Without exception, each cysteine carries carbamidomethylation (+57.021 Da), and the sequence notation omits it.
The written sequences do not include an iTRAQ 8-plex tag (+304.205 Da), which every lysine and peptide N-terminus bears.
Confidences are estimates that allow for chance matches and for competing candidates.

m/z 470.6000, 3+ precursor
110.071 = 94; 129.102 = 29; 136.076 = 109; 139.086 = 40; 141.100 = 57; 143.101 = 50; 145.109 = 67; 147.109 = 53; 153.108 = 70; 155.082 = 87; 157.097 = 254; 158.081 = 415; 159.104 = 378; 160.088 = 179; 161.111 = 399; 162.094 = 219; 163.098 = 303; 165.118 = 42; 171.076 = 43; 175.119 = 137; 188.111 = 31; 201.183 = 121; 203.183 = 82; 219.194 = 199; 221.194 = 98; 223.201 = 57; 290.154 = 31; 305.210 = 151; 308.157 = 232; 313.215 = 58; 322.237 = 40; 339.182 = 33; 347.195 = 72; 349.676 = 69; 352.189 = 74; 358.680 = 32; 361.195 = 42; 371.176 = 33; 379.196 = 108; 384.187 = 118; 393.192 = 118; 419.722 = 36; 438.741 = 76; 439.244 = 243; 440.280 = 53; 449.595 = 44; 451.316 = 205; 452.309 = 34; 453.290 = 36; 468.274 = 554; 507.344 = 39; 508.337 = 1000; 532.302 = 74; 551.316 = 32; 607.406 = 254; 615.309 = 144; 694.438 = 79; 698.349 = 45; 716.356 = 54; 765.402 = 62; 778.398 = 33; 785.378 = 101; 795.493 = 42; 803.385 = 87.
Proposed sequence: YM(+15.99)TSVGK
Match probability: 99%
Modified residues: oxidation on M2
Intensity explained: 35%
Protein: Isochorismatase-like domain-containing protein (PTTT1_LOCUS13558, A0A8J9T9B2)
Position in protein: 49-55
Organism: Phaeodactylum tricornutum
Order not fixed by the main ion series: none
Fragment ions:
  136.076 Y immonium
  305.210 whole tag
  440.280 a1
  451.316 y1
  468.274 b1
  508.337 y2
  607.406 y3
  615.309 b2
  694.438 y4
  698.349 b3-H2O
  716.356 b3
  785.378 b4-H2O
  803.385 b4

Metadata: The sample was sourced from Phaeodactylum tricornutum. The diatom Phaeodactylum tricornutum was grown under varying iron levels over a diel cycle, or under short-term nitrogen changes with different nitrogen sources. The proteome and phosphoproteome were profiled with iTRAQ labelling to find phosphorylation changes tied to nutrient status. Sample details: material: cells. Proteins were cut into peptides with trypsin. The instrument in this experiment was LTQ Orbitrap Velos.